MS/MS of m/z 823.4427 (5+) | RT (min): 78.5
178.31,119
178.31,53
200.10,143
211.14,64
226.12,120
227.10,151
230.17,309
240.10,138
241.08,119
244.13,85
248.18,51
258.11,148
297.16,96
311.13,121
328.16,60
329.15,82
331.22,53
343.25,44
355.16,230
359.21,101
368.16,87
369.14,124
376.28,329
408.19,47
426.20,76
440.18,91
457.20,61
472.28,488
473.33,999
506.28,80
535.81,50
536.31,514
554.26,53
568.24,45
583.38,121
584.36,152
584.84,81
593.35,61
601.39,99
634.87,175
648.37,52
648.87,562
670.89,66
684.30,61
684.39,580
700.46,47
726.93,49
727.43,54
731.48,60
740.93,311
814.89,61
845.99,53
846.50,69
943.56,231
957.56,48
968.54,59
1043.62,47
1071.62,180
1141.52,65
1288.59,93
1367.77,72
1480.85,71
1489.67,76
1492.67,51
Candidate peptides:
#1 [+229.1629]-K[+229.1629]GSPDQPQALPLPEQAQEQAQEQAQEQVQPK[+229.1629] [0.90]
Modified residues: a TMT 6/10/11-plex tag on the N-terminus, a TMT 6/10/11-plex tag on K1 and a TMT 6/10/11-plex tag on K31 | Elemental formula: C169[13C]12H293N46[15N]3O59 | Mass error: +0.6 ppm | Bond coverage: 13 of 30 | Source protein: Apolipoprotein A-IV (Apoa4, P06728) | Species: Mus musculus | Residues the ladder does not order: K1-S3, P4-D5, P11-L12, P13-Q25, E26-Q27
Fragment ions:
| m/z | ion |
|---|---|
| 376.28 | y1 +K[+229.1629] |
| 473.33 | y2 +P |
| 601.39 | y3 +Q |
| 700.46 | y4 +V |
| 957.56 | y6 +EQ |
| 731.48 | b3 +[+229.1629]-K[+229.1629]GS |
| 943.56 | b5 +PD |
| 472.28 | b5 2+ |
| 1071.62 | b6 +Q |
| 536.31 | b6 2+ |
| 584.84 | b7 2+ +P |
| 648.87 | b8 2+ +Q |
| 1367.77 | b9 +A |
| 684.39 | b9 2+ |
| 1480.85 | b10 +L |
| 740.93 | b10 2+ |
| 845.99 | b12 2+ +PL |
| 583.38 | y3-H2O |
| 584.36 | y3-NH3 |
| 1043.62 | a6 |
| 200.10 | internal QA |
| 211.14 | internal LP |
| 226.12 | internal QP |
| 227.10 | internal PE |
| 240.10 | internal EQ-H2O |
| 258.11 | internal EQ |
| 297.16 | internal PQA |
| 311.13 | internal EQA-H2O |
| 328.16 | internal QAQ |
| 329.15 | internal EQA |
| 355.16 | internal PEQ |
| 426.20 | internal PEQA |
| 457.20 | internal EQAQ |
| 554.26 | internal PEQAQ |
| 230.17 | whole tag |
| 846.50 | b12 2+ iso1 |

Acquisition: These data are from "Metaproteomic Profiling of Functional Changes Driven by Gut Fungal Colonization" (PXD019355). The sample derives from Mus musculus. Conditions of this sample: material: jejunal tissue. Proteins were digested with trypsin. Fragmentation by HCD; spectra measured on Orbitrap Fusion Lumos.